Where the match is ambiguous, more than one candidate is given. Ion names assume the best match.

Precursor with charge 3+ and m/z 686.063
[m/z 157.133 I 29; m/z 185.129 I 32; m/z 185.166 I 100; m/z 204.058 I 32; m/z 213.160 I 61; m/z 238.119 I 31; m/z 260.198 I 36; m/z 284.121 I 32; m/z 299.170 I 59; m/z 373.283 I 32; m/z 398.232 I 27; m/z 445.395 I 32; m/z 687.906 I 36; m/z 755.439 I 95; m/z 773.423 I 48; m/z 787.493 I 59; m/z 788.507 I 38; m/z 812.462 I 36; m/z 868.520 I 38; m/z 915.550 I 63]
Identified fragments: {"y2 +LK": 260.198, "y3 +L": 373.283, "y7": 787.493, "y8 +Q": 915.550, "b2 +LV": 213.160, "b8": 773.423, "a2": 185.166, "int AI-CO": 157.133, "int AI": 185.129, "int GGAI": 299.170}
Likeliest peptide: LVGGAIFDPASLQETLALLK [90%]
Cleavage: one end was not made by the enzyme

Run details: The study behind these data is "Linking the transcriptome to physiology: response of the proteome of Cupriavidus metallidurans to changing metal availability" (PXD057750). The biological source of the sample is Cupriavidus metallidurans CH34. Conditions of this sample: medium: Tris-buffered mineral salt medium with sodium gluconate. Digestion: trypsin. The spectra come from Orbitrap Exploris 480, and fragmentation was by HCD.